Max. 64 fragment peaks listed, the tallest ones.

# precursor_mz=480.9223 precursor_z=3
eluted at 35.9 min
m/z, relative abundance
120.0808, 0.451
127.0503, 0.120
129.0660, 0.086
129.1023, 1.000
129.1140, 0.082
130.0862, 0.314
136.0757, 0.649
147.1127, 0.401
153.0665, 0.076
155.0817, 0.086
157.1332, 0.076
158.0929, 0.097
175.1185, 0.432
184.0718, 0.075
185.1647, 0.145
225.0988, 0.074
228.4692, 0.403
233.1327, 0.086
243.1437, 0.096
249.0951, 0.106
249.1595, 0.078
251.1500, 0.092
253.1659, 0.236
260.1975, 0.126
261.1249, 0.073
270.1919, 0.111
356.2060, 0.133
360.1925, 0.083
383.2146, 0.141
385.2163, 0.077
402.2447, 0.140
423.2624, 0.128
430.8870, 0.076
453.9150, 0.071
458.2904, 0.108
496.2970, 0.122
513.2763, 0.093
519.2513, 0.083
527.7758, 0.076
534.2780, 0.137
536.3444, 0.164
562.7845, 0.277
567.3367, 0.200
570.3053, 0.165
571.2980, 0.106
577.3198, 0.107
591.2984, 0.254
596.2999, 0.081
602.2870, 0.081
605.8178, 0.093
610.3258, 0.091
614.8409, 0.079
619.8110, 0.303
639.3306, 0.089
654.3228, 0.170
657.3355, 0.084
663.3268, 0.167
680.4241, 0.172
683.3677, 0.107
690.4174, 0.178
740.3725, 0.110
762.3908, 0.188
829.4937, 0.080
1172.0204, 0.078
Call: LRDQGSTM[Oxidation]IYLK (99%)
Mods: oxidation on M8
Intensity explained: 38%
Backbone bonds with an ion: 10 of 11
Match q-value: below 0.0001
From protein: 3'-5' RNA nuclease TATDN2 (TATDN2, Q93075)
Residues: 178-189
Taxon: Homo sapiens
Identified fragments:
147.1127: y1
260.1975: y2
423.2624: y3
536.3444: y4
683.3677: y5
270.1919: b2
385.2163: b3
513.2763: b4
570.3053: b5
657.3355: b6
129.1023: y1-H2O
130.0862: y1-NH3
253.1659: b2-NH3
639.3306: b6-H2O
740.3725: b7-H2O
129.1140: Imm-R
136.0757: Imm-Y

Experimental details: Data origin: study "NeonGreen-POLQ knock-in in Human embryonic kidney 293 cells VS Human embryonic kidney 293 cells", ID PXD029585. The specimen is from Homo sapiens. Nuclear extracts (5 mg) immunoprecipitated with mNeonGreen-Trap magnetic agarose beads, on-bead trypsin/LysC digestion, C18 StageTip desalting; label-free nanoLC-MS/MS on Orbitrap Exploris 480. Experimental condition: strain: HEK-293T; material: nuclear extract; extract: mNeonGreen-Trap immunoprecipitation. Protease for the digest: trypsin. Mass spectrometer Orbitrap Exploris 480, fragmentation HCD.